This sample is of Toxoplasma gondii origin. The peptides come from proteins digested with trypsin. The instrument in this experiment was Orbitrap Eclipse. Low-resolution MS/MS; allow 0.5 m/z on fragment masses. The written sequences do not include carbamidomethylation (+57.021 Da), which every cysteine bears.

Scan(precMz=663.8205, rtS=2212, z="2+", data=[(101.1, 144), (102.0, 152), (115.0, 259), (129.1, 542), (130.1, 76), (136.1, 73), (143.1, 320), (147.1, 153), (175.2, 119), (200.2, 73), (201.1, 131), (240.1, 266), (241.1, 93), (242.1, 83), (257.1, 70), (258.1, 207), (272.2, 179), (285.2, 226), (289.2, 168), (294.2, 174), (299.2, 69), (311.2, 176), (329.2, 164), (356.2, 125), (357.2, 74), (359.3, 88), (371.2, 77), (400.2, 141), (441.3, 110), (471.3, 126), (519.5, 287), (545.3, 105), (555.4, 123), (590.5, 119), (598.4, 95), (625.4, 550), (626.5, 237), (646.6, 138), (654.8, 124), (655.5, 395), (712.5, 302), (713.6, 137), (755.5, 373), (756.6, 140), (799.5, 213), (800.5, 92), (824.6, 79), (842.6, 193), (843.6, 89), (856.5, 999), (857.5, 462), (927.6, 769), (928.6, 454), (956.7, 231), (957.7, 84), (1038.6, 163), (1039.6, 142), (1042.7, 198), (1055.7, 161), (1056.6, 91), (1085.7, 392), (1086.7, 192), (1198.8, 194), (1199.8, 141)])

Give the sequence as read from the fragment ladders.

Precursor m/z 663.8205 at 2+ works out to 1325.626 Da neutral mass.

The y ladder begins at 19.018 (water plus a proton) and is read from the C-terminus:
y1 147.1: +128.1 = K/Q
y2 294.2: +147.1 = F
y3 441.3: +147.1 = F
y5 625.4: +184.1 = a gap, perhaps A + L/I, or P + S
y6 712.5: +87.1 = S
y7 799.5: +87.0 = S
y8 856.5: +57.0 = G
y9 927.6: +71.1 = A
y10 1055.7: +128.1 = K/Q
How far from the last y ion to MH+? 270.9 = a gap, perhaps D + R

The b-ion series, read from the N-terminus, with a start of 1.007 (one proton):
b2 143.1: +142.1 = a gap consistent with A + A
b3 272.2: +129.1 = E
b4 400.2: +128.0 = K/Q
b5 471.3: +71.1 = A

Partial sequence: [142.1 Da]E(K/Q)AGSS[184.1 Da]FF(K/Q).

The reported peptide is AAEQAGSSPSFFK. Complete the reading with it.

AA weighs 142.074, for the gap of 142.1.
PS weighs 184.085, for the gap of 184.1.
Total: 1325.625 Da calculated, 1325.626 Da from the precursor.

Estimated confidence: high, 99%
Ion assignments: 129.1 y1-H2O, 143.1 b2, 147.1 y1, 272.2 b3, 294.2 y2, 400.2 b4, 441.3 y3, 471.3 b5, 598.4 b7-NH3, 625.4 y5, 626.5 y5 M+1, 654.8 precursor-H2O++, 712.5 y6, 713.6 y6 M+1, 799.5 y7, 800.5 y7 M+1, 856.5 y8, 857.5 y8 M+1, 927.6 y9, 928.6 y9 M+1, 1038.6 y10-NH3, 1055.7 y10, 1056.6 y10 M+1